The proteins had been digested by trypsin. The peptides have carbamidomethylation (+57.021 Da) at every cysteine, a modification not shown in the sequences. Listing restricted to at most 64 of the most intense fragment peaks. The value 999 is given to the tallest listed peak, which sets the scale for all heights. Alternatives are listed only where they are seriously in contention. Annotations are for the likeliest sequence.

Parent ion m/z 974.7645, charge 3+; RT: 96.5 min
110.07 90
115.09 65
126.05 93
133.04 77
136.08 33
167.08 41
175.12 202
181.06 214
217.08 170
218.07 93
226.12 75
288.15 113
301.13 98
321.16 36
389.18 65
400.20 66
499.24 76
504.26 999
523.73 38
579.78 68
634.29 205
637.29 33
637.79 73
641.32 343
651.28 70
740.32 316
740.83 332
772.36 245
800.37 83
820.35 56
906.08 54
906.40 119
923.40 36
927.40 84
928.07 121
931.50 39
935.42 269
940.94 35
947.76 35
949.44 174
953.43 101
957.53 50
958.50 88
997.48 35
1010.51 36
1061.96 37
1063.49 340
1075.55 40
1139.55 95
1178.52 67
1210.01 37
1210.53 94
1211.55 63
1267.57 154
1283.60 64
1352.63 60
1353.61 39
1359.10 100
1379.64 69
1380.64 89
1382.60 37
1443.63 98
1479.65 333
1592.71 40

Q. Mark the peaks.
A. 175.12 is y1+, 504.26 is y4+, 641.32 is y5+, 321.16 is y5++, 772.36 is y6+, 935.42 is y7+, 1063.49 is y8+, 1267.57 is y10+, 634.29 is y10++, 1382.60 is y11+, 1479.65 is y12+, 740.32 is y12++, 820.35 is y13++, 1061.96 is y18++, 927.40 is y23+++, 800.37 is b7+, 1010.51 is b9+, 1139.55 is b10+, 1283.60 is b12+, 1443.63 is b13+, 1210.01 is b21++, 523.73 is y8-NH3++, 1075.55 is b10-CH4SO+, 1379.64 is b13-CH4SO+, 115.09 is a2+, 953.43 is precursor-CH4SO+++, 217.08 is internal-ES, 226.12 is internal-PQ, 110.07 is imm. H, 133.04 is imm. C(cam), 136.08 is imm. Y, 740.83 is y12++ isotope, 1380.64 is b13-CH4SO+ isotope

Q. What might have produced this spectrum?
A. AAPQM(ox)REPIESGCPDGFQYMHPTMR
Confidence in the match: 99%